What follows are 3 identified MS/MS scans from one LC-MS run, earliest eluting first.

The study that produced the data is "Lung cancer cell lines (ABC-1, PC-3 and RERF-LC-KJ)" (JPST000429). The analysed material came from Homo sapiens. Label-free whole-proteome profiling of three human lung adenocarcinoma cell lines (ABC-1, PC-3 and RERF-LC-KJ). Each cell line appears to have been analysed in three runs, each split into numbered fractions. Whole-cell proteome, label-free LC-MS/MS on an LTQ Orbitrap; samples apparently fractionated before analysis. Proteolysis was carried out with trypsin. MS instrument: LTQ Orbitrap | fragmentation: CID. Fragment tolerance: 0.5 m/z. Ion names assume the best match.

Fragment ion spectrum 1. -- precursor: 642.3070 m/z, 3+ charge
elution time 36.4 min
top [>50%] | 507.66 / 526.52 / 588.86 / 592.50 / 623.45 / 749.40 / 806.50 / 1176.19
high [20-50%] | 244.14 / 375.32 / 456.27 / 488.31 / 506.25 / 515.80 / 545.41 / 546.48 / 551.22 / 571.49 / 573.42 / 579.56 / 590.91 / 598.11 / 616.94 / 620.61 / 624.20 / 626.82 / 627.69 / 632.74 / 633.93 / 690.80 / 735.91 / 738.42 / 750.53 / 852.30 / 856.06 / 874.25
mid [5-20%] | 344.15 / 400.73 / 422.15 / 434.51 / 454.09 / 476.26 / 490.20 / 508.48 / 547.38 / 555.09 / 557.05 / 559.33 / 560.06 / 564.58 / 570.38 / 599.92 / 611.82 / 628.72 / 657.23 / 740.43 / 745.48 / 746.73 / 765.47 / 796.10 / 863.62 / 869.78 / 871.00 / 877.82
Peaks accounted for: 244.14 is y2; 456.27 is y4; 749.40 is y7; 375.32 is y7++; 806.50 is y8; 526.52 is y10++; 590.91 is y11++; 690.80 is y13++; 745.48 is b7; 874.25 is b8; 588.86 is b11++; 657.23 is b6-NH3; 515.80 is b9-H2O++; 551.22 is b10-H2O++; 750.53 is y7 13C
Top hit: VTDTQEAEC[+71.0371]AGPPVPDPK (0.90)
Precursor neutral mass: 1923.899 Da

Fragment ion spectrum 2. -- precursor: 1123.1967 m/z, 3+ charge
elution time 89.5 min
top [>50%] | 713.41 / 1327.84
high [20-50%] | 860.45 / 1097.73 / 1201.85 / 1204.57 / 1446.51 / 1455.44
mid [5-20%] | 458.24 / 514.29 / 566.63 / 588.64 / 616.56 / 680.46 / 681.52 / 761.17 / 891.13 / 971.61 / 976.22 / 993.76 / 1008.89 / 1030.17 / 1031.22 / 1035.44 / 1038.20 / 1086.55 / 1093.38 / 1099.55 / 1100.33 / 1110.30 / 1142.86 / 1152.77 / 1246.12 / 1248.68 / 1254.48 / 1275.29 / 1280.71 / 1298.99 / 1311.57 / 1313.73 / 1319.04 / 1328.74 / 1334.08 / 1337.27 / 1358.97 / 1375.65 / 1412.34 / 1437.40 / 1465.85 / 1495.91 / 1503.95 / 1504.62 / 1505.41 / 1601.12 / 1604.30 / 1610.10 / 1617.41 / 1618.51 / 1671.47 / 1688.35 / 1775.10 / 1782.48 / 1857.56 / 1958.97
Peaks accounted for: 458.24 is y4; 713.41 is y7; 860.45 is y8; 1311.57 is y23++; 1375.65 is b12; 1504.62 is b13; 1254.48 is b22++; 1327.84 is b23++; 1455.44 is b26++; 1319.04 is b23-H2O++; 1446.51 is b26-H2O++
Top hit: IGFPETTEEELEEIASENSDC[+71.0371]IFPSAPDVK (0.90)
Precursor neutral mass: 3366.568 Da

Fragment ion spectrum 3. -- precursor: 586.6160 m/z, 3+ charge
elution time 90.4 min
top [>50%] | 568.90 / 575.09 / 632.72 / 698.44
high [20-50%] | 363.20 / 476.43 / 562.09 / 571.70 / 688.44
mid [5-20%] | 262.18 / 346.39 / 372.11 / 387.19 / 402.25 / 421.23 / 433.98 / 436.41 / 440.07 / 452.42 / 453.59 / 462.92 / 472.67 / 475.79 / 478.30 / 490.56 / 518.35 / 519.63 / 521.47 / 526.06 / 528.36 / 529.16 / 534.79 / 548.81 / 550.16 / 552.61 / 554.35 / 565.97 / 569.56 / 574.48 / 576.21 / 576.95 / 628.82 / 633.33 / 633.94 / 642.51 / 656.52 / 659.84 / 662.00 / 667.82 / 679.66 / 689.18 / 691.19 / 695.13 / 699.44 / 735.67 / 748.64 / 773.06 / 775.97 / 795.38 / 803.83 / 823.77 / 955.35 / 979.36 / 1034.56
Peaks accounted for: 462.92 is y8++; 698.44 is y12++; 363.20 is b3; 476.43 is b4; 575.09 is b10++; 262.18 is y2 or b2
Top hit: C[+71.0371]STIMINGEEHPLDK (0.90)
Precursor neutral mass: 1756.826 Da